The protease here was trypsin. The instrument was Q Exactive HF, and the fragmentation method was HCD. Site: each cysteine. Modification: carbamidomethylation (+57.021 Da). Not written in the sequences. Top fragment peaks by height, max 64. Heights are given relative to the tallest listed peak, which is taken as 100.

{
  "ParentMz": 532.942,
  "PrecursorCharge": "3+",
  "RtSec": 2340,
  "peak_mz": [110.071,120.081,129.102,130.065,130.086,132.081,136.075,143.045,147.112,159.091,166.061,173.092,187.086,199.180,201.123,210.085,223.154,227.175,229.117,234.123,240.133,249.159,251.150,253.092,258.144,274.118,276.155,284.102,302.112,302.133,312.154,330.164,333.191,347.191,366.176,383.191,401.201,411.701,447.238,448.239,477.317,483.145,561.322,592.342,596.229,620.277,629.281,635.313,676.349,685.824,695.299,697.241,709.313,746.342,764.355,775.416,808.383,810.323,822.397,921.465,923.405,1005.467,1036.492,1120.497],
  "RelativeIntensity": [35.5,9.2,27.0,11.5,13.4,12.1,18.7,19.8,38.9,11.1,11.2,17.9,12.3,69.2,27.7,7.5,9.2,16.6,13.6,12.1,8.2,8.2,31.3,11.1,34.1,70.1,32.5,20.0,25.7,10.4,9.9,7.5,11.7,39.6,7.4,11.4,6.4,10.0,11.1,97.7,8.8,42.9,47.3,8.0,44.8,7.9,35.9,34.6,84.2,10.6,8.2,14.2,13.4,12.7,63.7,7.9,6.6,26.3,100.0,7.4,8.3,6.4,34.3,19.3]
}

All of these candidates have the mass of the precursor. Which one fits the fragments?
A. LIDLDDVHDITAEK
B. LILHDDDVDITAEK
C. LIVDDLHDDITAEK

LILHDDDVDITAEK, labeled B.

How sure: 0.99
Peaks accounted for:
110.071 → immonium H
129.102 → y1-H2O
130.086 → y1-NH3
147.112 → y1
173.092 → int(TA)
199.180 → a2
201.123 → int(DI-CO)
223.154 → int(LH-CO)
227.175 → b2
229.117 → int(DI)
251.150 → int(LH)
253.092 → int(HD)
258.144 → y2-H2O
276.155 → y2
302.133 → int(TAE)
330.164 → y3-NH3
347.191 → y3
366.176 → int(LHD)
401.201 → int(DITA)
411.701 → b7 2+
448.239 → y4
477.317 → b4
483.145 → int(HDDD)
561.322 → y5
592.342 → b5
620.277 → y11-H2O 2+
629.281 → y11 2+
676.349 → y6
685.824 → y12 2+
775.416 → y7
822.397 → b7
921.465 → b8
1005.467 → y9
1036.492 → b9
1120.497 → y10